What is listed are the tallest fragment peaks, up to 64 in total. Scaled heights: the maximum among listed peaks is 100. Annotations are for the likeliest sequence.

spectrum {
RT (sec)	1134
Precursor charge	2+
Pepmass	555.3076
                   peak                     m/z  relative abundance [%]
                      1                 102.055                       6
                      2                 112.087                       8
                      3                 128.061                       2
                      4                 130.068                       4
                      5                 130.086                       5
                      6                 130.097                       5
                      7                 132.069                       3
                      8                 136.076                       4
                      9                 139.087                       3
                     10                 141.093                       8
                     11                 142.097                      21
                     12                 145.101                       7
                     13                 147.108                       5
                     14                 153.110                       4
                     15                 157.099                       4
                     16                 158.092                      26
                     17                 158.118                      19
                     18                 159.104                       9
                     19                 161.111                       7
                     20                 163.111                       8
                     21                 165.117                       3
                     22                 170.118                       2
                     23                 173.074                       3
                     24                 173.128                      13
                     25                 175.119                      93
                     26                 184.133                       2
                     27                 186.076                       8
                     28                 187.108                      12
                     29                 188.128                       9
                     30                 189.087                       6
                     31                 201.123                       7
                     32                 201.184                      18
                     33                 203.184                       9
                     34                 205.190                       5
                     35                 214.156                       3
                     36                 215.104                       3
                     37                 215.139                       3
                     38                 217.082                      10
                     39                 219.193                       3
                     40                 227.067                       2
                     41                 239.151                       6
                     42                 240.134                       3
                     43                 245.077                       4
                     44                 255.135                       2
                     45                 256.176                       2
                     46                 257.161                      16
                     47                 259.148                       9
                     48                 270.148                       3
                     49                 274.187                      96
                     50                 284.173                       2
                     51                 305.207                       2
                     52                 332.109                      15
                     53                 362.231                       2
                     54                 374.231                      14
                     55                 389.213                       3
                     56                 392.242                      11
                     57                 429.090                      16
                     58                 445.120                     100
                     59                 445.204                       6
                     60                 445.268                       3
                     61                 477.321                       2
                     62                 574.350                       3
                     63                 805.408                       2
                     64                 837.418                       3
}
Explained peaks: 102.055 -> imm. E | 112.087 -> imm. R-NH3 | 158.092 -> y1-NH3 | 175.119 -> y1 | 256.176 -> y2-H2O | 257.161 -> y2-NH3 | 274.187 -> y2 | 305.207 -> tag ion | 332.109 -> int SED | 389.213 -> y3 | 392.242 -> b1 | 477.321 -> a2 | 574.350 -> b3-H2O
Suggested sequence: [iTRAQ8plex]-SLSEDVR, near certain
Modifications: an iTRAQ 8-plex tag on the N-terminus; Molecular formula: C39[13C]7H80N13[15N]O17; Calculated mass: 1108.6031 Da; Intensity explained: 41%; Cleavages seen: 4 of 6; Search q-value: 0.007; From protein: Transmembrane protein 131 (Tmem131, A0A8I5ZM29); Residues: 707-713; Neutral mass: 1108.601 Da

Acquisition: Sample source (organism): Rattus rattus. Sample details: material: INS-1E insulinoma cells; strain: INS-1E. Proteins were subjected to digestion with trypsin. Mass spectrometer LTQ Orbitrap Velos, fragmentation HCD.